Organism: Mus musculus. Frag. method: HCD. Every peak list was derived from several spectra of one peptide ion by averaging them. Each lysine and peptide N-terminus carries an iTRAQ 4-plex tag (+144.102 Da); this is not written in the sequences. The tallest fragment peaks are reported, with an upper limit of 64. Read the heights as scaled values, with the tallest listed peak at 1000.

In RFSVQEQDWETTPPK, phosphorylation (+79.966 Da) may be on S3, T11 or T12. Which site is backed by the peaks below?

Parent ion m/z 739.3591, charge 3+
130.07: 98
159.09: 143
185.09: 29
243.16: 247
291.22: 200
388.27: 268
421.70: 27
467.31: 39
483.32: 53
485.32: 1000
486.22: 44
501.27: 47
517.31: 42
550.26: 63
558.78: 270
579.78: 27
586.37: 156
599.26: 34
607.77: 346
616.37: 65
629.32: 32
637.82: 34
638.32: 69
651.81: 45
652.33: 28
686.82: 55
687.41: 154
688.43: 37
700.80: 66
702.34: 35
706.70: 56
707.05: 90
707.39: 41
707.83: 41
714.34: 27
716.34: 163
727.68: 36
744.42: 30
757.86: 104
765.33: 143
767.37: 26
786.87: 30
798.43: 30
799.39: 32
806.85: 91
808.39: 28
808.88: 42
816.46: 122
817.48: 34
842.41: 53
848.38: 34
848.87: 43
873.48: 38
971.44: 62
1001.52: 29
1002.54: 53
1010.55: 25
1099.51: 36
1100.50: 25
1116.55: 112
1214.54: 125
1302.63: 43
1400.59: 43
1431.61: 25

The modification lies on S3, hence RFS[+79.9663]VQEQDWETTPPK. On the basis of b(8)^2 at 607.77, y(5) at 687.41 and b(10)^2 at 765.33, the site that fits is S3, not T11. The signal assigned to y(4) at 586.37, b(8)^2 at 607.77 and y(5) at 687.41 is compatible with S3 and not with T12.

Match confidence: 99%
Matched peaks: 291.22 is y(1), 388.27 is y(2), 485.32 is y(3), 243.16 is y(3)^2, 586.37 is y(4), 687.41 is y(5), 816.46 is y(6), 1002.54 is y(7), 714.34 is b(4), 842.41 is b(5), 421.70 is b(5)^2, 971.44 is b(6), 486.22 is b(6)^2, 1099.51 is b(7), 550.26 is b(7)^2, 1214.54 is b(8), 607.77 is b(8)^2, 1400.59 is b(9), 700.80 is b(9)^2, 765.33 is b(10)^2, 467.31 is y(3)-18, 517.31 is b(3)-98, 616.37 is b(4)-98, 744.42 is b(5)-98, 873.48 is b(6)-98, 1001.52 is b(7)-98, 501.27 is b(7)-98^2, 1116.55 is b(8)-98, 558.78 is b(8)-98^2, 599.26 is b(8)-17^2, 1302.63 is b(9)-98, 651.81 is b(9)-98^2, 716.34 is b(10)-98^2, 806.85 is b(11)-18^2, 706.70 is precursor-98^3, 159.09 is imm W, 688.43 is y(5) 13C, 707.05 is precursor-98^3 13C, 707.39 is precursor-98^3 13C2, 1100.50 is b(7) 13C